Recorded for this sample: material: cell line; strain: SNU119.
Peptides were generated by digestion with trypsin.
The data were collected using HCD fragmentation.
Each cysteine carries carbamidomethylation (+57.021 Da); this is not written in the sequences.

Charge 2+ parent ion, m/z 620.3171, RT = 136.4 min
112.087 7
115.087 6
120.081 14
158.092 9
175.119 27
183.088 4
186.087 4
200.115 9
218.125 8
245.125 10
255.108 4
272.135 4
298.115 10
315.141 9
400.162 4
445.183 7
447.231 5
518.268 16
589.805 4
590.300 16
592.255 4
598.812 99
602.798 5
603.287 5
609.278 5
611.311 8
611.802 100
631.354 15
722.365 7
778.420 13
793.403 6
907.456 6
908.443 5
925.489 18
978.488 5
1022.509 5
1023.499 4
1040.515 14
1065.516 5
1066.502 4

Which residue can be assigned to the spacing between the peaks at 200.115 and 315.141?
They sit 115.026 apart, and that matches aspartate (D) (residue mass 115.027).

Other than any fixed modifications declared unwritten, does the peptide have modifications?
Yes, the peptide is modified: carbamylation on the N-terminus.

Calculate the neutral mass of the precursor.
First m/z − 1.00728, then × 2: 1238.620 Da.

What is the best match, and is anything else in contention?
[+43.0058]-RDFFLANASR
Certainty: 0.99

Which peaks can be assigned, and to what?
175.119 y(1) | 447.231 y(4) | 518.268 y(5) | 631.354 y(6) | 778.420 y(7) | 925.489 y(8) | 1040.515 y(9) | 200.115 b(1) | 315.141 b(2) | 609.278 b(4) | 722.365 b(5) | 793.403 b(6) | 978.488 b(8) | 1065.516 b(9) | 158.092 y(1)-NH3 | 245.125 y(2)-NH3 | 1022.509 y(9)-H2O | 1023.499 y(9)-NH3 | 298.115 b(2)-NH3 | 445.183 b(3)-NH3 | 592.255 b(4)-NH3 | 611.311 p-H2O++ | 611.802 p-NH3++ | 186.087 internal-AN | 112.087 Imm-R-NH3 | 120.081 Imm-F

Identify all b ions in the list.
b1, b2, b4, b5, b6, b8 and b9.

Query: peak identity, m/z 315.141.
m/z 315.141 is assigned as b(2), that is, the first 2 residues (RD), charge 1+.

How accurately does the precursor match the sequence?
Theoretical m/z = 620.3151, thus error = +3.2 ppm.

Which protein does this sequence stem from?
Calpain-1 catalytic subunit (CAPN1, P07384), residues 462 to 471.